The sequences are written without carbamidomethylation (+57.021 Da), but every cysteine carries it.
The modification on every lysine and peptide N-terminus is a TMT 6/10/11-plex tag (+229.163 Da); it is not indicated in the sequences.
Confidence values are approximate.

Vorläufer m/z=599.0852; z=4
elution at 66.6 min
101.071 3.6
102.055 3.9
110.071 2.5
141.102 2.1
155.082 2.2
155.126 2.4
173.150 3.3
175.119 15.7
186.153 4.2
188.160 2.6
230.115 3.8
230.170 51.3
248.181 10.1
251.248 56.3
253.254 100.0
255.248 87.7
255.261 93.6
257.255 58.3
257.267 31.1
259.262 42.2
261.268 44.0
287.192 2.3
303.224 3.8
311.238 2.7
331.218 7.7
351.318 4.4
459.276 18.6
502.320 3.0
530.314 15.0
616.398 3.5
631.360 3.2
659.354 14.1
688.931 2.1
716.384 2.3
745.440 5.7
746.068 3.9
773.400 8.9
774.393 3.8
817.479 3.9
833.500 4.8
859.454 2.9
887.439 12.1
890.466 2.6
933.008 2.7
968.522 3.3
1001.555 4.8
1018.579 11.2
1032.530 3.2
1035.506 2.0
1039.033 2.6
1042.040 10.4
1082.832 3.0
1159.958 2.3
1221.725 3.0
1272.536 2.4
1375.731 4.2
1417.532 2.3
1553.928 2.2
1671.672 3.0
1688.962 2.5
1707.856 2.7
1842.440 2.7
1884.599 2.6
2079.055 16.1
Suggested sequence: TQAENNMKGQAETKR
Estimated confidence: high
Competing matches: -
Mods: only the fixed ones
Intensity explained: 23%
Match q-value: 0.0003
Order not shown by the fragments: M7-K8, G9-Q10, A11-K14
Identified fragments: 175.119 [y1+ +R], 833.500 [y5+], 1018.579 [y7+ +GQ], 331.218 [b1+ +T], 459.276 [b2+ +Q], 530.314 [b3+ +A], 659.354 [b4+ +E], 773.400 [b5+ +N], 887.439 [b6+ +N], 1375.731 [b8+ +MK], 616.398 [y3-NH3+], 745.440 [y4-NH3+], 1001.555 [y7-NH3+], 303.224 [a1+], 502.320 [a3+], 631.360 [a4+], 101.071 [imm Q], 102.055 [imm E], 230.170 [whole tag]

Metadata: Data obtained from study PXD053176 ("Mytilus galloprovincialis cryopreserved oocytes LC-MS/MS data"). Derived from Mytilus galloprovincialis. The sample: material: oocytes; multiplexed conditions: seawater control, DMSO 1.5 M, ethylene glycol 1.5 M, each cryoprotectant with flash freezing or monitored slow freezing; fraction: 8. Proteins were cut into peptides with trypsin. The instrument used was LTQ Orbitrap Elite.